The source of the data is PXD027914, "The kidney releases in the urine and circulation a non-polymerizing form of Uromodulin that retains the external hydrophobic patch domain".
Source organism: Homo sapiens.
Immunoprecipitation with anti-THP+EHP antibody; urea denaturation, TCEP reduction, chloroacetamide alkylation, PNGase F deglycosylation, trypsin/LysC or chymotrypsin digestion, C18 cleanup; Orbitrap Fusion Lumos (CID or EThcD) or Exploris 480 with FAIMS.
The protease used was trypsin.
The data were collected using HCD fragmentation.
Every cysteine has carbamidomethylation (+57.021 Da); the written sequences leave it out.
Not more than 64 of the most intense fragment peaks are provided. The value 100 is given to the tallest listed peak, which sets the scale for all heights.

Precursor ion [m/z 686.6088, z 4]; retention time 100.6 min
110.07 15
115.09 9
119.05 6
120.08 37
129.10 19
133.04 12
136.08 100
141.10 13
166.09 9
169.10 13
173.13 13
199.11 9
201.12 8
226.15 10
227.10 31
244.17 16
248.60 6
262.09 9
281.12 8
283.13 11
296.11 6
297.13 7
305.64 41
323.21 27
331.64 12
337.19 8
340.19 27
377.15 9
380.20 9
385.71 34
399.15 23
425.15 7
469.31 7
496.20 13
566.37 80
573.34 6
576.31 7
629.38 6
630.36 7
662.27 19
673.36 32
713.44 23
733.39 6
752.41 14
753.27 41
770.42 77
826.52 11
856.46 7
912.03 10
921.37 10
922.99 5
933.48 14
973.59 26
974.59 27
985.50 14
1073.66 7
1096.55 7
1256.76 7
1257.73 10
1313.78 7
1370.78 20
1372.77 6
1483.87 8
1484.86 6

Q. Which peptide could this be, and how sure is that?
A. HTCPPCPAPELLGGPSVFLFPPKPK
Assignment confidence: 99%

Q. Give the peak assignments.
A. 110.07 -> imm(H); 120.08 -> imm(F); 129.10 -> y1-H2O; 133.04 -> imm(C(cam)); 226.15 -> y2-H2O; 244.17 -> y2; 248.60 -> b4^2+; 297.13 -> b5^2+; 323.21 -> int. PPK; 340.19 -> int. PEL; 377.15 -> b6^2+; 399.15 -> b3; 469.31 -> y4; 496.20 -> b4; 566.37 -> y5; 713.44 -> y6; 753.27 -> b6; 826.52 -> y7; 912.03 -> y17^2+; 921.37 -> b8; 973.59 -> y8; 974.59 -> y8 isotope; 1313.78 -> y12; 1370.78 -> y13; 1483.87 -> y14